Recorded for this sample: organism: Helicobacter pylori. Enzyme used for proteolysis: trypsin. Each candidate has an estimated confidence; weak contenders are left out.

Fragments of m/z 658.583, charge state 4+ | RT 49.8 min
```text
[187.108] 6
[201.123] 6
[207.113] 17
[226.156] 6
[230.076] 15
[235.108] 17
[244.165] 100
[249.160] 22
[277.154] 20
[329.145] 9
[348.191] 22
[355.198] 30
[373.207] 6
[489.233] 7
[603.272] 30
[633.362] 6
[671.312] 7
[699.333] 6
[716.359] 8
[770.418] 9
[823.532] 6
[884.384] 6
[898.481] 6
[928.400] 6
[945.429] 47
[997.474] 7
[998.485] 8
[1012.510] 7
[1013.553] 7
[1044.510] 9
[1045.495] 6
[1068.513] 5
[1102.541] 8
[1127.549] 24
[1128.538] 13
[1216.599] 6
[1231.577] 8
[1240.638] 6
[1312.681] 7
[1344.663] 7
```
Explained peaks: 244.165 = y2, 373.207 = y3, 187.108 = y3^2+, 633.362 = y5, 770.418 = y6, 898.481 = y7, 1012.510 = y8, 1127.549 = y9, 1240.638 = y10, 489.233 = b5, 603.272 = b6, 716.359 = b7, 945.429 = b9, 1044.510 = b10, 226.156 = y2-H2O, 355.198 = y3-H2O, 699.333 = b7-NH3, 928.400 = b9-NH3, 207.113 = int(YA-CO), 230.076 = int(ND), 235.108 = int(YA), 249.160 = int(LY-CO), 277.154 = int(LY), 329.145 = int(NDV), 348.191 = int(LYA), 1128.538 = y9 M+1
Peptide call: SGKDTNLNDVLYAIDNQHFIEPK (0.99)
Modified residues: none
Chemical formula: C116H179N31O39
Monoisotopic mass: 2630.2976 Da
Cleavages seen: 13 of 22
Taxon: Helicobacter pylori
Order taken from the database: S1-T5, N8-D9, L11-A13, F19-I20, P22-K23